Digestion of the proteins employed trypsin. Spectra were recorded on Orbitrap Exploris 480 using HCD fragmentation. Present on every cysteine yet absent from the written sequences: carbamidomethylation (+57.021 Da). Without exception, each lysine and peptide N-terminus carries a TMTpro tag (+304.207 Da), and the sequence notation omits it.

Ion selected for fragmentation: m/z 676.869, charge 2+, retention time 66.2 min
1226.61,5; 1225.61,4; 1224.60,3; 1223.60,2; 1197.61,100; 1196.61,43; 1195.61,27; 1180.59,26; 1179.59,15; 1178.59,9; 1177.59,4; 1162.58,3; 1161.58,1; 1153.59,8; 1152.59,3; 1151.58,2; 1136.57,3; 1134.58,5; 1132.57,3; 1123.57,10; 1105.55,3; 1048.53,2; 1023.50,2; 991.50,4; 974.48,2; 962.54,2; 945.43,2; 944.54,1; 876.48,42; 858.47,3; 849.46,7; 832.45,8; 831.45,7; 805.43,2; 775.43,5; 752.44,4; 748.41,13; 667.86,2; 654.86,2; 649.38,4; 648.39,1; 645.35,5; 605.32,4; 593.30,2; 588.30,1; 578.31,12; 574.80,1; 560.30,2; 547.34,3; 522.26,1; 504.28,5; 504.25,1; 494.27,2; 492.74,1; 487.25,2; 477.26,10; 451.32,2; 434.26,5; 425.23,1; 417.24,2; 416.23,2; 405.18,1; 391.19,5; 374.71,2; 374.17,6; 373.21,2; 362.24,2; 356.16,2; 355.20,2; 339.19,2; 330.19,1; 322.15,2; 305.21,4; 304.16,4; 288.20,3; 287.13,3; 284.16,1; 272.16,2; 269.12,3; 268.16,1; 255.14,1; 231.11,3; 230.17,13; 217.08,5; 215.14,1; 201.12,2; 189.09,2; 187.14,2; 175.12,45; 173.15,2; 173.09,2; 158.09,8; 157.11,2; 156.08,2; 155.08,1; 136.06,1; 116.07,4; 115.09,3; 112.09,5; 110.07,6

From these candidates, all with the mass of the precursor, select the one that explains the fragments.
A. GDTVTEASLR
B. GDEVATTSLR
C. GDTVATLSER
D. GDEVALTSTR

C, sequence GDTVATLSER. Matched b and y ions by option: 8 for A, 6 for B, 14 for C and 5 for D.

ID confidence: 99%
Annotated peaks:
y1	175.12
y2	304.16
y3	391.19
y4	504.28
y5	605.32
y7	775.43
y8	876.48
y9	991.50
b1	362.24
b2	477.26
b3	578.31
b5	748.41
b6	849.46
b7	962.54
y1-H2O	157.11
y1-NH3	158.09
y2-NH3	287.13
y3-NH3	374.17
y4-NH3	487.25
y5-NH3	588.30
y8-H2O	858.47
y9-NH3	974.48
b3-H2O	560.30
b6-H2O	831.45
b7-H2O	944.54
precursor-H2O^2	667.86
internal TVA	272.16
internal TVAT	373.21
imm R-NH3	112.09
cleaved tag	305.21
b6-H2O iso1	832.45